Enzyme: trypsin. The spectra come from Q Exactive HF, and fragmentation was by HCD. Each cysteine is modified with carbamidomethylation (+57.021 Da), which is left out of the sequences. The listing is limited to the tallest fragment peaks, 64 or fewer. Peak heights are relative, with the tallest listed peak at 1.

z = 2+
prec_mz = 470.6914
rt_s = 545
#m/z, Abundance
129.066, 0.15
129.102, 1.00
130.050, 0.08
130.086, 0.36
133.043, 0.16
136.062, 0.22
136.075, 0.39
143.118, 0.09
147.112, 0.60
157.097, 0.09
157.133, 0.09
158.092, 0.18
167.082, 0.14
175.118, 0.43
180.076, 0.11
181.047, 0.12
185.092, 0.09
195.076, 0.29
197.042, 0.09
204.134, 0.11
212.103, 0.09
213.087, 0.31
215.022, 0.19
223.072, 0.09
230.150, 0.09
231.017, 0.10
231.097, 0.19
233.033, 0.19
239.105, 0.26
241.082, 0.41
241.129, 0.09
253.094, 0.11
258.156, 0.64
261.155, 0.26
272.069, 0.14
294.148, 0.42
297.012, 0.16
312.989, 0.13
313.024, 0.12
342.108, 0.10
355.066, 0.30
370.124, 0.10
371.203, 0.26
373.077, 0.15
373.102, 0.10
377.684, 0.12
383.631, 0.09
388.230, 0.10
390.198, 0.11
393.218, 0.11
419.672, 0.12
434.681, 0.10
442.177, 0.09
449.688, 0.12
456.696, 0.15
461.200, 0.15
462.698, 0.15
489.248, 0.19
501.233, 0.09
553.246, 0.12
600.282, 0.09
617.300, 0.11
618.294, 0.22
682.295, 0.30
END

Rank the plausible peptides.
- EEECVM(+15.99)K (high)

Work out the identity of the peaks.
y(1)-H2O = 129.10 | y(1)-NH3 = 130.09 | imm C(cam) = 133.04 | y(1) = 147.11 | y(2)-CH4SO = 230.15 | a(2) = 231.10 | b(2)-H2O = 241.08 | y(2) = 294.15 | b(3)-H2O = 370.12 | y(3) = 393.22 | y(4)-CH4SO = 489.25 | y(4) = 553.25 | y(5)-CH4SO = 618.29 | y(5) = 682.30

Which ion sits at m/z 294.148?
Ion: y(2). m/z: 294.148. Corresponds to the last 2 residues (MK), charge 1+.